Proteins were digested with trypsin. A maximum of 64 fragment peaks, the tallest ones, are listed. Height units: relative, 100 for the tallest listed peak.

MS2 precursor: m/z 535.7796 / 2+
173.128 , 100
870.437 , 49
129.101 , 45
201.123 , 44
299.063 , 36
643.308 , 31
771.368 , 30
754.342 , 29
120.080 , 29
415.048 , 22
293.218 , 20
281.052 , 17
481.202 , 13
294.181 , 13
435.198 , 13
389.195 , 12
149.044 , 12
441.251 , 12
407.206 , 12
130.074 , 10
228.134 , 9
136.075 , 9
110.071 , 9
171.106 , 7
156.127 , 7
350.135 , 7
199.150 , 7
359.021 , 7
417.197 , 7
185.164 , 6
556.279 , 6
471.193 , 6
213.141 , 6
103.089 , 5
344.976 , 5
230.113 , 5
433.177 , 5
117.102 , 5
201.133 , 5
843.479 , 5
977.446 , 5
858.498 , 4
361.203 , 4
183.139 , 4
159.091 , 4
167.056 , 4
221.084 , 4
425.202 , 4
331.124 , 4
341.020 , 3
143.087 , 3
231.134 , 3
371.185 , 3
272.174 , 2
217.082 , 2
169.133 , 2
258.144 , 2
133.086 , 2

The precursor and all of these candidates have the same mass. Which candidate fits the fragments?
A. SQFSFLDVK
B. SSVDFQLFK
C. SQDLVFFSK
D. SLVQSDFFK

The peptide is SLVQSDFFK (D). Matching b and y ions: 1 for A, 1 for B, 1 for C and 7 for D.

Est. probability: 99%
Interpreted peaks: 120.080: imm(F); 129.101: y1-H2O; 173.128: a2; 201.123: b2; 228.134: int(VQ); 294.181: y2; 331.124: int(QSD); 350.135: int(SDF); 441.251: y3; 556.279: y4; 643.308: y5; 754.342: y6-NH3; 771.368: y6; 870.437: y7